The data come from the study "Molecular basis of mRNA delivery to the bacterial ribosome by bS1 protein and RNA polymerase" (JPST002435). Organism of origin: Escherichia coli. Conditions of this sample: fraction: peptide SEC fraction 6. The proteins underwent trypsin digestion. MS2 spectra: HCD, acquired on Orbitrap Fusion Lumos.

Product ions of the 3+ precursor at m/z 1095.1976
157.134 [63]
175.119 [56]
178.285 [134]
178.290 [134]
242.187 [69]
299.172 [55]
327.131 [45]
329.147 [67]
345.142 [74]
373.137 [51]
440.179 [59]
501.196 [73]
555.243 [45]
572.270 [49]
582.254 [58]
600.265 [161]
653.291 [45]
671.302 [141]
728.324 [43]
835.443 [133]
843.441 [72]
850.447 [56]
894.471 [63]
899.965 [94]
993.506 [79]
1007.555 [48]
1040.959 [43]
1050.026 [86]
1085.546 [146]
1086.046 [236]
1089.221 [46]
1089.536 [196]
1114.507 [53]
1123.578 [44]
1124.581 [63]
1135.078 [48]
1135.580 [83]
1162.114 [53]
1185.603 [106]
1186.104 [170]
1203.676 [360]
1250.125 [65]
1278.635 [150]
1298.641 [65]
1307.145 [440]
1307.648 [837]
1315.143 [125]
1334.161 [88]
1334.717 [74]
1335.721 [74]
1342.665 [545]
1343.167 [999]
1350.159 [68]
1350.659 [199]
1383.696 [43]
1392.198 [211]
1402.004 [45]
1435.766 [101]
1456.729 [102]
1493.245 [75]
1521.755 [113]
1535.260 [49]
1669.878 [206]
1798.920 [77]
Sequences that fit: unassigned